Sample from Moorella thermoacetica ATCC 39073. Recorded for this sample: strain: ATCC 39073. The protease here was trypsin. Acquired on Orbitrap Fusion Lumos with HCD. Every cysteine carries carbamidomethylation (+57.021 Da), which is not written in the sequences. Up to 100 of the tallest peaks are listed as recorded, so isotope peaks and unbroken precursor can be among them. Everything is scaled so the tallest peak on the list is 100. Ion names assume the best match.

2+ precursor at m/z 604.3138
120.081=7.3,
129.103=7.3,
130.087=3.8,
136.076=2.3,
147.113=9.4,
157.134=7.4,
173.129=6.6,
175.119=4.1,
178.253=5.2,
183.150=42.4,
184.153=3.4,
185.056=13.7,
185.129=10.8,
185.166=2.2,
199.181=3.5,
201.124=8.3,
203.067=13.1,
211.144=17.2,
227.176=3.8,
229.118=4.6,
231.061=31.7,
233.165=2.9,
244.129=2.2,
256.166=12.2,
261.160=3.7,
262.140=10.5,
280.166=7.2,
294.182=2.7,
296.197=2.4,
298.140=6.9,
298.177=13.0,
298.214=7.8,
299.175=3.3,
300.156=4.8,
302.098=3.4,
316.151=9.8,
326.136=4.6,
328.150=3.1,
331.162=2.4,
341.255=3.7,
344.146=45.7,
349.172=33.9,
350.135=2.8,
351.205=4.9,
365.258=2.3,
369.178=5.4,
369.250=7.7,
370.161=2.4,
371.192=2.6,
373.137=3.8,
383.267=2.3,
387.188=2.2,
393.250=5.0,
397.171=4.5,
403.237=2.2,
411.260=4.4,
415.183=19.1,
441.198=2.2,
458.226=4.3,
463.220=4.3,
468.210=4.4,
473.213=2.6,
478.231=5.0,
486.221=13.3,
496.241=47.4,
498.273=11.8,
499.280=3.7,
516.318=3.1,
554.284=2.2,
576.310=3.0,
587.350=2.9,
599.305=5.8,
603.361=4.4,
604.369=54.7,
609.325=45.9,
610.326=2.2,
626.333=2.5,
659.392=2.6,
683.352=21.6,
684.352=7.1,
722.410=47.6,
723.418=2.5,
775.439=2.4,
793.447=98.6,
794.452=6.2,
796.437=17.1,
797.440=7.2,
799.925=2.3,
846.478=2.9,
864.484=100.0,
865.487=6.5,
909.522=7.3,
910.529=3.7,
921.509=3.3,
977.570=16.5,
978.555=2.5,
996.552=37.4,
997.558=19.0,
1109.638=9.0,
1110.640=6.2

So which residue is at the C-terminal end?
Lysine [K].

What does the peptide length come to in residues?
The peptide has 11 residues.

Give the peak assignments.
immonium F (120.08); y1-H2O (129.10); y1-NH3 (130.09); y1 (147.11); LA-CO internal (157.13); LA internal (185.13); LL-CO internal (199.18); DL-CO internal (201.12); a2 (203.07); LL internal (227.18); DL internal (229.12); b2 (231.06); LF-CO internal (233.17); y2-H2O (244.13); LAA internal (256.17); LF internal (261.16); y2 (262.14); ALL internal (298.21); DLA internal (300.16); a3 (316.15); b3-H2O (326.14); y3-H2O (331.16); b3 (344.15); y3 (349.17); FSD internal (350.14); LAAL internal (369.25); DLAA internal (371.19); a4 (387.19); b4-H2O (397.17); b4 (415.18); a5 (458.23); LFSD internal (463.22); b5-H2O (468.21); y4-H2O (478.23); b5 (486.22); y4 (496.24); b6 (599.31); y5 (609.33); y5 iso1 (610.33); y6 (722.41); y6 iso1 (723.42); y7-H2O (775.44); y7 (793.45); y7 iso1 (794.45); y8-H2O (846.48); y8 (864.48); y8 iso1 (865.49); y9 (977.57)

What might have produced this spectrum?
DDLAALLFSDK [very high]

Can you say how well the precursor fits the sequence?
With a calculated m/z of 604.3139, the error comes to -0.1 ppm.